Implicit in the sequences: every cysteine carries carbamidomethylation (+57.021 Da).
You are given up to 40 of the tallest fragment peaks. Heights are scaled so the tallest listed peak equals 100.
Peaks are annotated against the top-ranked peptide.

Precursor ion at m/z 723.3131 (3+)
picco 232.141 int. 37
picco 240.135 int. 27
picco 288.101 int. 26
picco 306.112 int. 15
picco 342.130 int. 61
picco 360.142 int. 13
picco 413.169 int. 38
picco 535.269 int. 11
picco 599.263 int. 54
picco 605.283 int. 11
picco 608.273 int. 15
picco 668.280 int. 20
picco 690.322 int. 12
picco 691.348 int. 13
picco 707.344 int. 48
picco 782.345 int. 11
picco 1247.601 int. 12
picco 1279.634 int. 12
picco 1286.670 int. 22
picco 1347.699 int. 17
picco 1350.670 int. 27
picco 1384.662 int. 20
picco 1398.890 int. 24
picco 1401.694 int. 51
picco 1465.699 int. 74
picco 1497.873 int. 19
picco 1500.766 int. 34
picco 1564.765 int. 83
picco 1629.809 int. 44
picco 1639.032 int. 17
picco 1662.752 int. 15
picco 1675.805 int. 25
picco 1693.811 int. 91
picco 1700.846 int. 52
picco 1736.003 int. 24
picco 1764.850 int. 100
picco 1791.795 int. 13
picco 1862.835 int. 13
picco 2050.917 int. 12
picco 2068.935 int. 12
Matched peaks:
* 232.141 = y2
* 288.101 = b3-H2O
* 306.112 = b3
* 782.345 = y14++
* 1279.634 = y12-H3PO4
* 1350.670 = y13-H3PO4
* 1384.662 = y13-CH4SO
* 1465.699 = y14-H3PO4
* 1564.765 = y15-H3PO4
* 1662.752 = y15
* 1693.811 = y16-H3PO4
* 1764.850 = y17-H3PO4
* 1791.795 = y16
* 1862.835 = y17
Proposed sequence: SSMAEVDAAM(ox)AARPHS(ph)IDGR [probable]
PTMs: oxidation on M10 and phosphorylation on S16 | Chemical formula: C83H139N28O34PS2 | Precursor error: -0.6 ppm | Backbone bonds with an ion: 5 of 19 | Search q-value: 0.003 | Organism: Homo sapiens | Termini: one end was not made by the enzyme

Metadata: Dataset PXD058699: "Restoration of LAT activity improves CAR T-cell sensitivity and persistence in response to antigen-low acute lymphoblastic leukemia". Sample organism: Homo sapiens. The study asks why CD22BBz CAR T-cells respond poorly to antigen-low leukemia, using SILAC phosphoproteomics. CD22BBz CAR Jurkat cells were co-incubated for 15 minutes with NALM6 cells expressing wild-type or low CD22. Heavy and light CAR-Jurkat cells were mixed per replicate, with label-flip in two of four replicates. Protease for the digest: trypsin. The data come from Q Exactive HF-X. These are deconvoluted peaks, so an ion of higher charge, the precursor included, can appear at its 1+ m/z.